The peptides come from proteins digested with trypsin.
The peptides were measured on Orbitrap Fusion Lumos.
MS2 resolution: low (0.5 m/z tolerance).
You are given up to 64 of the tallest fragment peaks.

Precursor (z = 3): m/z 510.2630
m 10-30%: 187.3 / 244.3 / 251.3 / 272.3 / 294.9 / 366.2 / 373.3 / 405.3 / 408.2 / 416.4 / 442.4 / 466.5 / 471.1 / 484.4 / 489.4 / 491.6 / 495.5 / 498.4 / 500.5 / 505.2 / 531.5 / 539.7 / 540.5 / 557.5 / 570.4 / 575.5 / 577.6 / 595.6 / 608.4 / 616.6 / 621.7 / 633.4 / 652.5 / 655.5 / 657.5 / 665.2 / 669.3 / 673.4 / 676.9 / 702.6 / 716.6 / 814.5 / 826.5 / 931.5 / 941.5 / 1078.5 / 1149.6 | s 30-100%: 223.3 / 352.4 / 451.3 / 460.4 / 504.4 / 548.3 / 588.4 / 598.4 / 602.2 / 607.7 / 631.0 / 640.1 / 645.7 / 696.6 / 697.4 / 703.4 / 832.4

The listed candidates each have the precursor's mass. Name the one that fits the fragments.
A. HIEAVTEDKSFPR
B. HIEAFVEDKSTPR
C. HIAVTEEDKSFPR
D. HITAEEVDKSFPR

HIEAFVEDKSTPR, option B.

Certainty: confident
Annotated peaks:
640.1: y11 2+
460.4: y4
598.4: b5
832.4: y7
696.6: y12 2+
703.4: y6
504.4: prec-H2O 3+
223.3: a2
588.4: y5
451.3: b4
352.4: y6 2+
575.5: y10 2+
251.3: b2
941.5: b8
826.5: b7
931.5: y8
466.5: y8 2+
294.9: y5 2+
187.3: y3 2+
373.3: y3
814.5: y7-H2O
1149.6: y10
1078.5: y9
272.3: y2